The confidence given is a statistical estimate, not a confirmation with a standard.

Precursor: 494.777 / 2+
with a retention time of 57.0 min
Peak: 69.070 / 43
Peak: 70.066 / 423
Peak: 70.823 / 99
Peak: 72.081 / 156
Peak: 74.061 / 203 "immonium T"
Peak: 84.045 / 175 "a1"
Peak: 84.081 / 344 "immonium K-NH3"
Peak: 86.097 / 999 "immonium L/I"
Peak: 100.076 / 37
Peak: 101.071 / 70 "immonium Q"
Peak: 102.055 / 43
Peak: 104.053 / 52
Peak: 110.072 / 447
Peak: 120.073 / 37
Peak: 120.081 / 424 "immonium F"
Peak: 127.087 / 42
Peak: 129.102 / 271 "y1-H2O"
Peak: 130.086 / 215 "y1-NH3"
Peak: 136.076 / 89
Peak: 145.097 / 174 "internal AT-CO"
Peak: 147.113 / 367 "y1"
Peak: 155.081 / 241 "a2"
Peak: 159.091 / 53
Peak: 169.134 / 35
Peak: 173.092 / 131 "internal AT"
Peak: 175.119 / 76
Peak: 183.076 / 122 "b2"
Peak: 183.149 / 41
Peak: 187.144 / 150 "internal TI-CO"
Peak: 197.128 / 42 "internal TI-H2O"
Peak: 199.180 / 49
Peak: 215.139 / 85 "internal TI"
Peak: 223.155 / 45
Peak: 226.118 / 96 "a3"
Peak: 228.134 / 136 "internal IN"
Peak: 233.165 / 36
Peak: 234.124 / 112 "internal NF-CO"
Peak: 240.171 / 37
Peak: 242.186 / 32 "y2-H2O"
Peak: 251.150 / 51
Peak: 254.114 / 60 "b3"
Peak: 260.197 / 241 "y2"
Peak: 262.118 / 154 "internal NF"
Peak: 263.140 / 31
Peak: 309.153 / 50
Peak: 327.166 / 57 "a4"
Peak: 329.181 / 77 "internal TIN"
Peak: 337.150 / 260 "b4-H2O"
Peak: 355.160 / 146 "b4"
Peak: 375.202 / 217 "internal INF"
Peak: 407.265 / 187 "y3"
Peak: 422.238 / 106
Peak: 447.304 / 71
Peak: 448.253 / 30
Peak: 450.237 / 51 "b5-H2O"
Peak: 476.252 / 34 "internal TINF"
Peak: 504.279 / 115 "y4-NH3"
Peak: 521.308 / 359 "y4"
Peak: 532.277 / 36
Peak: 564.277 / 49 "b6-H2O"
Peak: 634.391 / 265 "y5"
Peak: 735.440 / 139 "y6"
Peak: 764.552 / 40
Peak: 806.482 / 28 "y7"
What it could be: {"[Gln->pyro-Glu]-QAATINFLK": "99%"}
Formula: C46H73N11O13
Calculated mass: 987.5389 Da
Share of listed intensity explained: 75%
Backbone bonds with an ion: 7 of 8
Protein match: Leucine zipper protein 2 (LUZP2, A0AC11CNN8)
Location: 108-116
Protein's organism: Ovis aries

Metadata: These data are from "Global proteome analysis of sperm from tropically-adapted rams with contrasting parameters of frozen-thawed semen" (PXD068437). Organism: Ovis aries. Sample conditions: strain: hair sheep. Enzymatic digestion was performed using trypsin. Mass spectrometer used: Q Exactive Plus.